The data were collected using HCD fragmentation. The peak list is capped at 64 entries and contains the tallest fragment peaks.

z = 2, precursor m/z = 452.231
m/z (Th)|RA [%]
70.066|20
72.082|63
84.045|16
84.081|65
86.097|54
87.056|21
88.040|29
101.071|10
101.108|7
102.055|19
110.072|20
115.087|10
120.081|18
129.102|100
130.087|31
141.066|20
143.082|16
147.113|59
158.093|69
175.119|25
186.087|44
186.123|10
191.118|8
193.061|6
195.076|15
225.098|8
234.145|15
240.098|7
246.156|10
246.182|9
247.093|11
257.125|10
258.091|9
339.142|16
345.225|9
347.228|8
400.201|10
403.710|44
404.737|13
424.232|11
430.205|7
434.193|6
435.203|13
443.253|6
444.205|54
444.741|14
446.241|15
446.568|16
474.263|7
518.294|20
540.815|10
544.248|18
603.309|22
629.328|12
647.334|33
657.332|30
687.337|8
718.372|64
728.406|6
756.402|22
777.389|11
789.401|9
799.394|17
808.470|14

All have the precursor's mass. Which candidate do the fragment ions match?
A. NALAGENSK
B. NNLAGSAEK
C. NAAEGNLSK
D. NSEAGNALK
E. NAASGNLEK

Final answer: C, NAAEGNLSK.

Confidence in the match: high
Fragment matches: 147.11 (y1) | 234.15 (y2) | 347.23 (y3) | 518.29 (y5) | 647.33 (y6) | 718.37 (y7) | 789.40 (y8) | 186.09 (b2) | 257.13 (b3) | 129.10 (y1-H2O) | 130.09 (y1-NH3) | 629.33 (y6-H2O) | 240.10 (b3-NH3) | 87.06 (a1) | 158.09 (a2) | 84.05 (Imm-E-H2O) | 84.08 (Imm-K-NH3) | 86.10 (Imm-L/I) | 101.11 (Imm-K) | 102.06 (Imm-E)